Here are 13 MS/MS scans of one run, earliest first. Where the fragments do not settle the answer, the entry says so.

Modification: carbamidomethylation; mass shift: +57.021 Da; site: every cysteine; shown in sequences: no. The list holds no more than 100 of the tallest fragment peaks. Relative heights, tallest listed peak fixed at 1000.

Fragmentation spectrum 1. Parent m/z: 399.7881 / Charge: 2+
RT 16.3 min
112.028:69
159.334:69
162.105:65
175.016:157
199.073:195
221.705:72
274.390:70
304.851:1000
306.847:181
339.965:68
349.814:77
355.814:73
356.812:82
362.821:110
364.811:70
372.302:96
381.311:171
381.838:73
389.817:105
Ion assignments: none
Candidate: no peptide assigned

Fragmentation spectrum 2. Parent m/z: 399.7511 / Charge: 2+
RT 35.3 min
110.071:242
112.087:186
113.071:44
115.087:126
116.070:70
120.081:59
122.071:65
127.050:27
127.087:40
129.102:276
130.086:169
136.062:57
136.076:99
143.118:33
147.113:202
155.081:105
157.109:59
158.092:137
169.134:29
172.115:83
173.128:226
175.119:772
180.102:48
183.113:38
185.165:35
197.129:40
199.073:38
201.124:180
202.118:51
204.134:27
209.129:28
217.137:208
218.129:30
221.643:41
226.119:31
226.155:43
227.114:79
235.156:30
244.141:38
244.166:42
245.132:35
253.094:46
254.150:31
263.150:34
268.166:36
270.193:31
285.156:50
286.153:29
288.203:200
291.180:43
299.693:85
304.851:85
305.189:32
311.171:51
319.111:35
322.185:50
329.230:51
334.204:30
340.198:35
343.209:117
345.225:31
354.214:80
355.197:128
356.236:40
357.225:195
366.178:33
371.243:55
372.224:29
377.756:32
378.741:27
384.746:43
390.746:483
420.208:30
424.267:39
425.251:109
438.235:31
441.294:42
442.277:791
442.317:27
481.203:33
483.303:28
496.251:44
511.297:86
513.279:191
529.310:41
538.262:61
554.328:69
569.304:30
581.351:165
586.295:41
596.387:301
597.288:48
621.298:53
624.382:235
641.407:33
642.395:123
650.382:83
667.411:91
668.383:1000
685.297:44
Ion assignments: 175.119 -> y1, 288.203 -> y2, 345.225 -> y3, 442.277 -> y4, 221.643 -> y4(2+), 299.693 -> y5(2+), 343.209 -> y6(2+), 201.124 -> b2, 357.225 -> b3, 511.297 -> b5, 624.382 -> b6, 157.109 -> y1-18, 158.092 -> y1-17, 270.193 -> y2-18, 424.267 -> y4-18, 425.251 -> y4-17, 581.351 -> y5-17, 291.180 -> y5-17(2+), 668.383 -> y6-17, 334.204 -> y6-18(2+), 183.113 -> b2-18, 340.198 -> b3-17, 173.128 -> a2, 329.230 -> a3, 483.303 -> a5, 596.387 -> a6, 390.746 -> parent-18(2+), 127.087 -> int(PG-28), 155.081 -> int(PG), 244.141 -> int(SR), 268.166 -> int(PGL), 112.087 -> imm. R-17
Candidate: ISRPGLR 85%
Modified residues: none
Cleavages seen: 6 of 6

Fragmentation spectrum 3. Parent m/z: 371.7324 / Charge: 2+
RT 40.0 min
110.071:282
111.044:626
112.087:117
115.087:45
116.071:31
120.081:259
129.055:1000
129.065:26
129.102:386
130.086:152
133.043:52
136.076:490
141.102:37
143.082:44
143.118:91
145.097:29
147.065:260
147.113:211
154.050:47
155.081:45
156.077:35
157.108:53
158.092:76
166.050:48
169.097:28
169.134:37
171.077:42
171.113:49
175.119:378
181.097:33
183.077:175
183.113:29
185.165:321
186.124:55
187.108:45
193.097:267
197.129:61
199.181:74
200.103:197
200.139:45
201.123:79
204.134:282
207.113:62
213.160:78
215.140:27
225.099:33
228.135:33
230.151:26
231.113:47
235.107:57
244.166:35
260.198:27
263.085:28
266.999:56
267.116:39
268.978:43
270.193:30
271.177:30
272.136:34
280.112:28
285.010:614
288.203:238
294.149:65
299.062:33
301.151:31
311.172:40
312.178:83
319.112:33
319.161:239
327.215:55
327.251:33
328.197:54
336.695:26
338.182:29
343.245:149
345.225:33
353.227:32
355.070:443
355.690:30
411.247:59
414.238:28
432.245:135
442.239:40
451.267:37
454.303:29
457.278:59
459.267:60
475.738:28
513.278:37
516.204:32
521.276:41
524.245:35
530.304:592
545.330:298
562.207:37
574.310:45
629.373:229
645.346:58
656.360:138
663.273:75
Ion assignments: 175.119 -> y1, 288.203 -> y2, 345.225 -> y3, 459.267 -> y4, 530.304 -> y5, 629.373 -> y6, 213.160 -> b2, 157.108 -> y1-18, 158.092 -> y1-17, 270.193 -> y2-18, 271.177 -> y2-17, 327.215 -> y3-18, 328.197 -> y3-17, 442.239 -> y4-17, 513.278 -> y5-17, 185.165 -> a2, 112.087 -> imm. R-17
Candidate: IVANGLR 95%
Modified residues: none
Cleavages seen: 6 of 6

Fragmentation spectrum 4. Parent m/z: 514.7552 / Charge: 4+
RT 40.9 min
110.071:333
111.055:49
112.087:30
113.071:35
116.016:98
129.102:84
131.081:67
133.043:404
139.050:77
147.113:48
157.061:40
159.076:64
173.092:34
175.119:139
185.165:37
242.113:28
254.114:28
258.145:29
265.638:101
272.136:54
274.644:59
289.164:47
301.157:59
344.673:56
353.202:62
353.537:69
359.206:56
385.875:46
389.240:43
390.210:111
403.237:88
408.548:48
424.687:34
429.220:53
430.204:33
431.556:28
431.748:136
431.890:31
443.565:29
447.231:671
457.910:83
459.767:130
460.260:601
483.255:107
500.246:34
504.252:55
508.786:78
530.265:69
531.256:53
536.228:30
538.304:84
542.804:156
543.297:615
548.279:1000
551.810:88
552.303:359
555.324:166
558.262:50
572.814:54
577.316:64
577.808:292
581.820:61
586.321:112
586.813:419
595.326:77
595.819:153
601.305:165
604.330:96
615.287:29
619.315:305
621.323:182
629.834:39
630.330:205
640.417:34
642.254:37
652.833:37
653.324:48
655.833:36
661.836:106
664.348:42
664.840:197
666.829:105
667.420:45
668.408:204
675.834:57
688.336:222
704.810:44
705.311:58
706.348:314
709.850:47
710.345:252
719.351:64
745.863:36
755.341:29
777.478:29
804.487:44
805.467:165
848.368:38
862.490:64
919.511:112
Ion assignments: none
Candidate: not identified
Seems to contain ions of: RVLGQLHGGPSSCSATGTNR, 4+, precursor 514.51. Ions: 175.119 -> y1, 289.164 -> y2, 390.210 -> y3, 447.231 -> y4, 548.279 -> y5, 619.315 -> y6, 667.420 -> b6, 706.348 -> y7, 804.487 -> b7

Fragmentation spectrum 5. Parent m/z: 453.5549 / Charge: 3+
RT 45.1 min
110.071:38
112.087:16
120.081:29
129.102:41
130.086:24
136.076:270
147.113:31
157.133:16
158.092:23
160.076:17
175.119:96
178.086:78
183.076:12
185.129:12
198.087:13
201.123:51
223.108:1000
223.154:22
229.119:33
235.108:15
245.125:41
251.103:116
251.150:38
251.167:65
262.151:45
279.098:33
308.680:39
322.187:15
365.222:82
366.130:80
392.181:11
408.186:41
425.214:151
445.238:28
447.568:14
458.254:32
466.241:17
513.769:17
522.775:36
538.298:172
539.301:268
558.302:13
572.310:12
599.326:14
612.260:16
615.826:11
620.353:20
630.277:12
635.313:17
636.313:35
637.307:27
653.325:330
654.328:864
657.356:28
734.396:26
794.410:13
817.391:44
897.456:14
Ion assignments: 147.113 -> y1, 620.353 -> y5, 734.396 -> y6, 897.456 -> y7, 522.775 -> y8(2+), 129.102 -> y1-18, 130.086 -> y1-17, 635.313 -> y10-18(2+), 183.076 -> b2-17, 112.087 -> imm. R-17, 120.081 -> imm. F, 136.076 -> imm. Y
Candidate: AQDFYNGYRPK 85%
Modified residues: none
Cleavages seen: 5 of 10

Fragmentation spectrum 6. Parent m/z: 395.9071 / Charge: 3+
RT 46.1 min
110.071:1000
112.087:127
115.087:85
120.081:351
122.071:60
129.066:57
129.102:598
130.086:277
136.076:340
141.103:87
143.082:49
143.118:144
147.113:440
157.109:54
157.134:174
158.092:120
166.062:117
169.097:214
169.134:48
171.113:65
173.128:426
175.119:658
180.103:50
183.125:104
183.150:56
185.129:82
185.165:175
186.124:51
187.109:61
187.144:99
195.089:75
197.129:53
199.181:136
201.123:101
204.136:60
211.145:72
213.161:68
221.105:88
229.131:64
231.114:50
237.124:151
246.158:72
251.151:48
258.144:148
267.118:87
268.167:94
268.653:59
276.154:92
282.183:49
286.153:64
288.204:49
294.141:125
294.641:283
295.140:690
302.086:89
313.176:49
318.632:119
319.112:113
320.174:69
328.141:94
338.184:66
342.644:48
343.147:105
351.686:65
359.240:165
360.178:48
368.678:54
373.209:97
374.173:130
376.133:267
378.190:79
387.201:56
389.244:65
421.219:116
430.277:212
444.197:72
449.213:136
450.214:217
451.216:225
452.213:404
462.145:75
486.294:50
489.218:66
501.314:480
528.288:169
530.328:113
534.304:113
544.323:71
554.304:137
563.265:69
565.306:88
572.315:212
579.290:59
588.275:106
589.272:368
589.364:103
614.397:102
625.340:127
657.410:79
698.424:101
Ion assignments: 175.119 -> y1, 246.158 -> y2, 359.240 -> y3, 430.277 -> y4, 501.314 -> y5, 614.397 -> y6, 572.315 -> b5, 157.109 -> y1-18, 158.092 -> y1-17, 229.131 -> y2-17, 698.424 -> y7-17, 120.081 -> b2-17(2+), 554.304 -> b5-18, 544.323 -> a5, 112.087 -> imm. R-17
Candidate: VRNTTIAALAR 95%
Modified residues: none
Cleavages seen: 6 of 10

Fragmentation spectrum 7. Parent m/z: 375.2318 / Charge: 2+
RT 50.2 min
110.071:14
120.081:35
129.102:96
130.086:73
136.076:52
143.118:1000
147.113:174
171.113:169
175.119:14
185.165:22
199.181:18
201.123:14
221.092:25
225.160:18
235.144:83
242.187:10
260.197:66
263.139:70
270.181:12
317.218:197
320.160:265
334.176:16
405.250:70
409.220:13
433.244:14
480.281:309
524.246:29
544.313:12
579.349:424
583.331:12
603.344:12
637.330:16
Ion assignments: 147.113 -> y1, 260.197 -> y2, 317.218 -> y3, 480.281 -> y4, 579.349 -> y5, 171.113 -> b2, 270.181 -> b3, 433.244 -> b4, 603.344 -> b6, 129.102 -> y1-18, 130.086 -> y1-17, 143.118 -> a2, 242.187 -> a3, 405.250 -> a4, 221.092 -> int(YG), 235.144 -> int(VY-28), 263.139 -> int(VY), 320.160 -> int(VYG), 334.176 -> int(YGI), 136.076 -> imm. Y
Candidate: GIVYGIK 85%
Modified residues: none
Cleavages seen: 5 of 6

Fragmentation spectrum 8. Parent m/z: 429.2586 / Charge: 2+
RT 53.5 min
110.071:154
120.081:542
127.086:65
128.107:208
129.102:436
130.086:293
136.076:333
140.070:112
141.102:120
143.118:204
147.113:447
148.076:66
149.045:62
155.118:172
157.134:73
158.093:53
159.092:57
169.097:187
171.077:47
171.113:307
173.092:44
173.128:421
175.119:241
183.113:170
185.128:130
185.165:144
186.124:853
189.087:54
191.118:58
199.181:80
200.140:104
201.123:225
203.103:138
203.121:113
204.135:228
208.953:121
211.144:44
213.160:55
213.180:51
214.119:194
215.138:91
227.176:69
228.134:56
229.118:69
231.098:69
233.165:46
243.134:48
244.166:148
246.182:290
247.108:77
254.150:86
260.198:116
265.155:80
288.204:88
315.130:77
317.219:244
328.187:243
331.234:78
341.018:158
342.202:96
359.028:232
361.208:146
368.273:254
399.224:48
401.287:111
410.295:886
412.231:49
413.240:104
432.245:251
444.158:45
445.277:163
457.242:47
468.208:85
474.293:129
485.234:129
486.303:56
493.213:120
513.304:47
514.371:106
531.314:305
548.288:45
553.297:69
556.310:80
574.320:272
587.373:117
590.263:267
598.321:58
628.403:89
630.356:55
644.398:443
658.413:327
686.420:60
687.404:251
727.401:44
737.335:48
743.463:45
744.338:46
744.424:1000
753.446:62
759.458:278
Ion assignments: 147.113 -> y1, 260.198 -> y2, 331.234 -> y3, 445.277 -> y4, 574.320 -> y5, 687.404 -> y6, 744.424 -> y7, 171.113 -> b2, 413.240 -> b4, 598.321 -> b6, 129.102 -> y1-18, 130.086 -> y1-17, 556.310 -> y5-18, 727.401 -> y7-17, 143.118 -> a2, 315.130 -> int(ENA)
Candidate: LGLENALK 99%
Modified residues: none
Cleavages seen: 7 of 7
Probable co-eluting peptide: NVIVDLGK, 2+, precursor 429.26. Ions: 204.135 -> y2, 214.119 -> b2, 317.219 -> y3, 432.245 -> y4, 531.314 -> y5, 644.398 -> y6, 743.463 -> y7

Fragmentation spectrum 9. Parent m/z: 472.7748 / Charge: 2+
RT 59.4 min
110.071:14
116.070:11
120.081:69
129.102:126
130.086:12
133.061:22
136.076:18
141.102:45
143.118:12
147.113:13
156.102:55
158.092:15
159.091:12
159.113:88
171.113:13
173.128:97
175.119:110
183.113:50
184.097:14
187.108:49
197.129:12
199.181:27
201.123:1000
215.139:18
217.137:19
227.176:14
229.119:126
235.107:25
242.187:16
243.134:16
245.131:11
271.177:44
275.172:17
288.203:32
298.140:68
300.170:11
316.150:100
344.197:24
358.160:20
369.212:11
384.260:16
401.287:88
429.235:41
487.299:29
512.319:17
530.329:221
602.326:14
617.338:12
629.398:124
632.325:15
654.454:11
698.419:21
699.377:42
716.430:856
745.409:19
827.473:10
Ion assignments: 175.119 -> y1, 288.203 -> y2, 401.287 -> y3, 530.329 -> y4, 629.398 -> y5, 716.430 -> y6, 229.119 -> b2, 316.150 -> b3, 158.092 -> y1-17, 271.177 -> y2-17, 384.260 -> y3-17, 512.319 -> y4-18, 698.419 -> y6-18, 298.140 -> b3-18, 201.123 -> a2, 159.113 -> int(SV-28), 187.108 -> int(SV), 199.181 -> int(II-28), 215.139 -> int(EI-28), 227.176 -> int(II), 243.134 -> int(EI), 429.235 -> int(ISVE)
Candidate: DISVEIIR 95%
Modified residues: none
Cleavages seen: 6 of 7

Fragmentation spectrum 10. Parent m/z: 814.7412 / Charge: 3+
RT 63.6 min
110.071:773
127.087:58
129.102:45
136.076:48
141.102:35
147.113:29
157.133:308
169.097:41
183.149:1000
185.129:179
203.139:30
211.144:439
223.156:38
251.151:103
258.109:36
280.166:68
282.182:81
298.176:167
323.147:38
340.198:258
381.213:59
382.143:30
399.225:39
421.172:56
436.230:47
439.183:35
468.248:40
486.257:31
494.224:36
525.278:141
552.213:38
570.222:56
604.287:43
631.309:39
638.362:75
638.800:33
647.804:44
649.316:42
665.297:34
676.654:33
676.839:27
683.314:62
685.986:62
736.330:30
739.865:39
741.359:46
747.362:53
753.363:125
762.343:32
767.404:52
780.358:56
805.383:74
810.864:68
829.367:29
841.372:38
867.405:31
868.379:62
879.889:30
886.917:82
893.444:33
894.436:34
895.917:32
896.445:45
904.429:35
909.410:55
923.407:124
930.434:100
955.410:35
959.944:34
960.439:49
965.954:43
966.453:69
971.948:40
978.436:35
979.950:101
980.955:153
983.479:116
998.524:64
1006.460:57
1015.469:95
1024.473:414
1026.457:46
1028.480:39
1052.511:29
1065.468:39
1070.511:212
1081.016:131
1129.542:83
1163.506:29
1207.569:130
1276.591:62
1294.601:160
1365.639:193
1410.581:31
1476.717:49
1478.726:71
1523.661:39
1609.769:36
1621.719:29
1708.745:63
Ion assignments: none
Candidate: unidentified

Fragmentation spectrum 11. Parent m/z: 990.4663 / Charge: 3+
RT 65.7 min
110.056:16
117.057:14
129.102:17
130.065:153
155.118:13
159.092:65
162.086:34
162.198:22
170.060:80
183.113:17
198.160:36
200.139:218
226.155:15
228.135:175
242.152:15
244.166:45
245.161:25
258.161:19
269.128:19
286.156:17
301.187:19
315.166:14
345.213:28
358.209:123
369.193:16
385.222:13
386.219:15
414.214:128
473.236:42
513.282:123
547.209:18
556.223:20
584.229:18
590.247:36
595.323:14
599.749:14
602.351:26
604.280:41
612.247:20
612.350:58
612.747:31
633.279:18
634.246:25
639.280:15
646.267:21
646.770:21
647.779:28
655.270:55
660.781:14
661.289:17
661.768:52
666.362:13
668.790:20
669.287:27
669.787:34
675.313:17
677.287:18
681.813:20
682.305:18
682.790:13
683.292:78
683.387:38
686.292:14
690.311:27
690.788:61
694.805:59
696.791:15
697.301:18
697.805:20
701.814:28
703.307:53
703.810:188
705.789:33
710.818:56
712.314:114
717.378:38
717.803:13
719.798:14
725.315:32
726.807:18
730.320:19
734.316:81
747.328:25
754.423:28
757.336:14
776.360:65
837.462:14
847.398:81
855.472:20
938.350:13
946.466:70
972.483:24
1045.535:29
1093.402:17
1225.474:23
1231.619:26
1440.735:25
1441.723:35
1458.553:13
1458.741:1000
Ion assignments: none
Candidate: none found

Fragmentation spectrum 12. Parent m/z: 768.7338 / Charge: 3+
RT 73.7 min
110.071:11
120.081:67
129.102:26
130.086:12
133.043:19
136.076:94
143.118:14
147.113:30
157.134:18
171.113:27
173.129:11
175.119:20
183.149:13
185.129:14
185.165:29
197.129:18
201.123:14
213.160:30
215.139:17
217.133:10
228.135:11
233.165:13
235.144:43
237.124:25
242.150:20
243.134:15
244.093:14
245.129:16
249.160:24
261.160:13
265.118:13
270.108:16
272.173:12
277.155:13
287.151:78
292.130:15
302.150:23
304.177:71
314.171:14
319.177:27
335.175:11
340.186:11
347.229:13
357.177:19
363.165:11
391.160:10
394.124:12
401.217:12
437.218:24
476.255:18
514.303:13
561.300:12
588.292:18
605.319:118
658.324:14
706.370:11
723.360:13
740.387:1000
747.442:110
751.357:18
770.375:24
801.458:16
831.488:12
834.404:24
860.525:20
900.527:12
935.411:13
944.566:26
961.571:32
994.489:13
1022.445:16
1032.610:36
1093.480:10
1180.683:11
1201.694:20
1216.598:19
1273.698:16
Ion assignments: 175.119 -> y1, 561.300 -> y5, 834.404 -> y7, 1216.598 -> y11, 213.160 -> b2, 185.165 -> a2, 136.076 -> imm. Y
Candidate: IVVLDGYTLNPGDISWSGLER 35%
Probable co-eluting peptide: IGADFATIPFGVLSK, 2+, precursor 768.43. Ions: 147.113 -> y1, 171.113 -> b2, 242.150 -> b3, 347.229 -> y3, 357.177 -> b4, 747.442 -> y7, 860.525 -> y8, 961.571 -> y9, 1032.610 -> y10

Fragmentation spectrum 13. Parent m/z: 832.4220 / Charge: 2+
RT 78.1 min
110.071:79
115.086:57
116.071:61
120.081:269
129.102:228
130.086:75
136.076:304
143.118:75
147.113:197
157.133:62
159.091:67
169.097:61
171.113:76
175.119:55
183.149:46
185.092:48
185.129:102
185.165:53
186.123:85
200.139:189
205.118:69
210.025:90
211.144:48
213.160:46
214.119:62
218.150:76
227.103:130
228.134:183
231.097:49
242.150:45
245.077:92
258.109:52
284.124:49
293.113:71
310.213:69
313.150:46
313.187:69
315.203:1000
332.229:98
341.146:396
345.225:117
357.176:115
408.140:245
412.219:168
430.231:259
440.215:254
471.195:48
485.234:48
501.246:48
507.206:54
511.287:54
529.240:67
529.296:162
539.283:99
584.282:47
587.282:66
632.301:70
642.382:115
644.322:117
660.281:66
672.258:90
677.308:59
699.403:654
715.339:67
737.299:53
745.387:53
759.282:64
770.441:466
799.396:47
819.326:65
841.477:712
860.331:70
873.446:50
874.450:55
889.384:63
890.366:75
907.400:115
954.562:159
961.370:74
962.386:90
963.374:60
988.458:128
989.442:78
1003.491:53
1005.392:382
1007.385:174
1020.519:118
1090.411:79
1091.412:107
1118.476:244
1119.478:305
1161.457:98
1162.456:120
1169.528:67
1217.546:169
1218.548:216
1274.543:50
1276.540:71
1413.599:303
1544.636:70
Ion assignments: 205.118 -> y2, 644.322 -> y6, 228.134 -> b2, 357.176 -> b3, 485.234 -> b4, 632.301 -> b5, 745.387 -> b6, 873.446 -> b8, 1020.519 -> b9, 799.396 -> b7-17, 1003.491 -> b9-17, 200.139 -> a2, 120.081 -> imm. F, 874.450 -> b8 M+1
Candidate: NLEQFLAGFPENVVS 90%
Modified residues: none
Cleavages seen: 8 of 14

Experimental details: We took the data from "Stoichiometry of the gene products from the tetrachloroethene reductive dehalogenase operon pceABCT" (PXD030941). The sample under study is from Dehalobacter restrictus. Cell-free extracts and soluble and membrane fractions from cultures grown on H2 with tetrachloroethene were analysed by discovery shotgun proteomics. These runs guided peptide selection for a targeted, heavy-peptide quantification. The protein sample was treated with trypsin for digestion. MS instrument: Orbitrap Exploris 480 | fragmentation: HCD.